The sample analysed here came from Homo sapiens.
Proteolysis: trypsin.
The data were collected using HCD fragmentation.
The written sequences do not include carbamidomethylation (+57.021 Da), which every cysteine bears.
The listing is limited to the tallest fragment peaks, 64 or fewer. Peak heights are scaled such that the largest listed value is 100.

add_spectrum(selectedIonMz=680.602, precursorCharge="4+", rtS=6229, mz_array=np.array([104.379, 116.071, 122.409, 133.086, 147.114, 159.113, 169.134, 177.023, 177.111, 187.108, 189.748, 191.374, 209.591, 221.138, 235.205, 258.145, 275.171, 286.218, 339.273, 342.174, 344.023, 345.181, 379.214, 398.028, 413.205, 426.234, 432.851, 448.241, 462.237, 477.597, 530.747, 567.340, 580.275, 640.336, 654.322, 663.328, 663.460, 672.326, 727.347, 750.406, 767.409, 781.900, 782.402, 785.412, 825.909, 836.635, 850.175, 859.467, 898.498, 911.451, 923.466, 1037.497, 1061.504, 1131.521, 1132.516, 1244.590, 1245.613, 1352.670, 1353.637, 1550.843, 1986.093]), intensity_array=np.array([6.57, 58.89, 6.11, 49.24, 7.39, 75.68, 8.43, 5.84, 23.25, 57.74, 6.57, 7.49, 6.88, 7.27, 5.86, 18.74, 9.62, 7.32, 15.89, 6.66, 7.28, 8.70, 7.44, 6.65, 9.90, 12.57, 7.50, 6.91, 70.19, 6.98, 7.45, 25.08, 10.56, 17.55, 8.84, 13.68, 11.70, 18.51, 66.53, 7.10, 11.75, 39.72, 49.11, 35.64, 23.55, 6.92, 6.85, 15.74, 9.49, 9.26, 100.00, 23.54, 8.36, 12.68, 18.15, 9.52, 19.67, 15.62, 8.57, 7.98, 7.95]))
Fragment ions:
147.114 → y1
159.113 → a2
187.108 → b2
258.145 → b3
275.171 → y3
345.181 → b4
413.205 → PISD internal
426.234 → b5-H2O
462.237 → y9++
580.275 → y6
654.322 → b8-H2O
672.326 → b8
727.347 → y7
767.409 → b9-H2O
781.900 → y15++
782.402 → y15++ isotope
785.412 → b9
859.467 → y9-CH4SO
898.498 → b10
911.451 → y18++
923.466 → y9
1037.497 → y10
1352.670 → y13
Top hit: SVASVGGNIITASPISDLNPVFM[+15.9949]ASGAK
ID confidence: near certain, 99%
Molecular formula: C118H195N31O40S; Monoisotopic mass: 2718.3898 Da; Bond coverage: 14 of 27; From protein: Xanthine dehydrogenase/oxidase (XDH, P47989); Protein positions: 344-371; Neutral mass: 2718.379 Da